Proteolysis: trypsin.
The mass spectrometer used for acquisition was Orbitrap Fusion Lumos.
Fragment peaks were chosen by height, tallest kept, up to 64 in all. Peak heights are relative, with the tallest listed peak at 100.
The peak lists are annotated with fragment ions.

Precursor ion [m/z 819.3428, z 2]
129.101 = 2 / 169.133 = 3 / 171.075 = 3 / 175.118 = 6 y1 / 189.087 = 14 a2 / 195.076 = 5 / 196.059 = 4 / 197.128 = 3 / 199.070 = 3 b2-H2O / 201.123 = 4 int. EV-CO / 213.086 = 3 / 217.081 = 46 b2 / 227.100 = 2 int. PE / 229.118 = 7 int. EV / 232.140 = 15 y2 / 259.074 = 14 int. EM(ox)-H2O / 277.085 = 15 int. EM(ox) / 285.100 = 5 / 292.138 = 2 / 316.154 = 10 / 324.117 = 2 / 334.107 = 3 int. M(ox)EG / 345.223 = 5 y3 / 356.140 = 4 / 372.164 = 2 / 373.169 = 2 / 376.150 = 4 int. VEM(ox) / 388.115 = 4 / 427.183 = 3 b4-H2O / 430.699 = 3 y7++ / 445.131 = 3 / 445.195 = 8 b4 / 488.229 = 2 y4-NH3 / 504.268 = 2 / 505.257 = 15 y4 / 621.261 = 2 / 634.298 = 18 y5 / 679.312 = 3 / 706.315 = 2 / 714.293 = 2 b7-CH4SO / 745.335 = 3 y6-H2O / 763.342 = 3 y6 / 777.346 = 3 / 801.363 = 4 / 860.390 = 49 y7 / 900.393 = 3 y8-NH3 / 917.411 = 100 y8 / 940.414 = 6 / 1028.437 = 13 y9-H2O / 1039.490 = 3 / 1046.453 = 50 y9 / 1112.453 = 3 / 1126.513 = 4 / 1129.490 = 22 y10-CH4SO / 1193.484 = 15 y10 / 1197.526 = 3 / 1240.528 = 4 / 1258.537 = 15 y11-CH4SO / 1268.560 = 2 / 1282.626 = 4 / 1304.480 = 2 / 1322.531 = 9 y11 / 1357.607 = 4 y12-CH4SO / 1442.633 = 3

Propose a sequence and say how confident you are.
SEVEM(ox)EGPEEC(cam)LGR
ID confidence: secure
Other candidates: none found